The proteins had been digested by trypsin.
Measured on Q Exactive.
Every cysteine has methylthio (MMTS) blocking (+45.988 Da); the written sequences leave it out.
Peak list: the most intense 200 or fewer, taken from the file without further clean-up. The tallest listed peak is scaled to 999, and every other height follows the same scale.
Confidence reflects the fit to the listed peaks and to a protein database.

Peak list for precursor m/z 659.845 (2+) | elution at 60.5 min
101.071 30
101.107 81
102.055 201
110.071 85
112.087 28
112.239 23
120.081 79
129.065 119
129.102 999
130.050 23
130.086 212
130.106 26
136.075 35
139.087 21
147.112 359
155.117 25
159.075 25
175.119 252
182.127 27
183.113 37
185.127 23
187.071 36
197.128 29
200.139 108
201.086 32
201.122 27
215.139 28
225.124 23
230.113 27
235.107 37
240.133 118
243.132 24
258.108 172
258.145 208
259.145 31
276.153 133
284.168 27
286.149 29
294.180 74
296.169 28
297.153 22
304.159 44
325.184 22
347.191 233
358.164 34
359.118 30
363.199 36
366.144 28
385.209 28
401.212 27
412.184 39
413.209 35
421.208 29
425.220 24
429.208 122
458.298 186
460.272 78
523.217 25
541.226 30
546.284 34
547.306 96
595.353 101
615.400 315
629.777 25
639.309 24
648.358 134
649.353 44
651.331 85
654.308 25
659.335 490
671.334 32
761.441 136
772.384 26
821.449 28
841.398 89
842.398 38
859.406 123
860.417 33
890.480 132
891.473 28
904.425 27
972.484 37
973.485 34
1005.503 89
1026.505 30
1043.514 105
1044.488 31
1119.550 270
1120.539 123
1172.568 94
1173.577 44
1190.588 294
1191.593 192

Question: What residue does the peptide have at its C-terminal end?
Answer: K, lysine.

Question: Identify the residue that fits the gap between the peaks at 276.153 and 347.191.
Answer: Peak-to-peak difference 71.038; matches alanine (A), residue mass 71.037.

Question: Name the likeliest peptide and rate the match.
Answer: KANDELTSLAEK
How sure: confident, 99%
Next best: none

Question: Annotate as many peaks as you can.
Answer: 101.107 = a_1, 102.055 = immonium E, 129.102 = y_1-H2O, 130.086 = y_1-NH3, 130.106 = y_1-H2O isotope, 147.112 = y_1, 182.127 = b_2-H2O, 183.113 = b_2-NH3, 185.127 = int. LA, 197.128 = int. LT-H2O, 200.139 = b_2, 201.086 = int. AE, 201.122 = int. SL, 215.139 = int. LT, 225.124 = int. EL-H2O, 243.132 = int. EL, 258.145 = y_2-H2O, 276.153 = y_2, 296.169 = b_3-H2O, 297.153 = b_3-NH3, 347.191 = y_3, 359.118 = int. NDE, 401.212 = a_4, 412.184 = b_4-NH3, 421.208 = b_8-H2O(2+), 429.208 = b_4, 460.272 = y_4, 541.226 = b_5-NH3, 547.306 = y_5, 648.358 = y_6, 651.331 = precursor-NH3(2+), 654.308 = b_6-NH3, 671.334 = b_6, 761.441 = y_7, 772.384 = b_7, 841.398 = b_8-H2O, 842.398 = b_8-H2O isotope, 859.406 = b_8, 860.417 = b_8 isotope, 890.480 = y_8, 972.484 = b_9, 973.485 = b_9 isotope, 1005.503 = y_9, 1026.505 = b_10-NH3, 1119.550 = y_10, 1172.568 = b_11, 1173.577 = b_11 isotope, 1190.588 = y_11, 1191.593 = y_11 isotope

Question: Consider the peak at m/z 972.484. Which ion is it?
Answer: Ion b_9 is the peak at m/z 972.484: the first 9 residues (KANDELTSL), charge 1+.

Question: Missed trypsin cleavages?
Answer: 1 (after K1).

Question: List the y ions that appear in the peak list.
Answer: y1, y2, y3, y4, y5, y6, y7, y8, y9, y10 and y11.